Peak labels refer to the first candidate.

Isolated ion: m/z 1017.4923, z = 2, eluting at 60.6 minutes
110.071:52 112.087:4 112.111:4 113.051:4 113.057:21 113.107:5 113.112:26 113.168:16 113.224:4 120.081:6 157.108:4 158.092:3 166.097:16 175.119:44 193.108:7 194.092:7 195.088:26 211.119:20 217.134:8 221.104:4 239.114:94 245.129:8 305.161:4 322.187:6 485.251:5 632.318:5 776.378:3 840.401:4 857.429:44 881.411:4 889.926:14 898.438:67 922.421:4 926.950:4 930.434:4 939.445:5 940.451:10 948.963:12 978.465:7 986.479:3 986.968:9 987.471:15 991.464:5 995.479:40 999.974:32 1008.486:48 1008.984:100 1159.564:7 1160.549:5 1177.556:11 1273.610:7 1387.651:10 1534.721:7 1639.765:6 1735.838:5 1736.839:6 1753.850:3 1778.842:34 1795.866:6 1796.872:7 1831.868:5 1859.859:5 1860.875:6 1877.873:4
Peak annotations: [(175.119, "y1 +R"), (322.187, "y2 +F"), (485.251, "y3 +Y"), (632.318, "y4 +F"), (857.429, "y6 +PQ"), (776.378, "y11++"), (1795.866, "y13 +PF"), (898.438, "y13++"), (948.963, "y14++ +T"), (239.114, "b2 +HT"), (1177.556, "b9"), (1859.859, "b14"), (930.434, "b14++"), (157.108, "y1-H2O"), (158.092, "y1-NH3"), (305.161, "y2-NH3"), (840.401, "y6-NH3"), (1273.610, "y9-NH3"), (1387.651, "y10-NH3"), (1534.721, "y11-NH3"), (1778.842, "y13-NH3"), (889.926, "y13-NH3++"), (940.451, "y14-NH3++"), (221.104, "b2-H2O"), (211.119, "a2"), (1831.868, "a14"), (1008.486, "precursor-H2O++"), (1008.984, "precursor-NH3++"), (217.134, "internal PF-CO"), (245.129, "internal PF"), (110.071, "H immonium"), (112.087, "R-NH3 immonium"), (120.081, "F immonium"), (1796.872, "y13 M+1"), (1860.875, "b14 M+1")]
Assignment: HTPFFNNYRPQFYFR (very high, 99%)
PTMs: none | Precursor mass error: +0.2 ppm | Matched intensity: 69% | Bonds covered: 8 of 14 | Source protein: Elongation factor Tu (tuf, A0A857DGL7)

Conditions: Digested with trypsin. Run on Orbitrap Exploris 480, fragmented with HCD.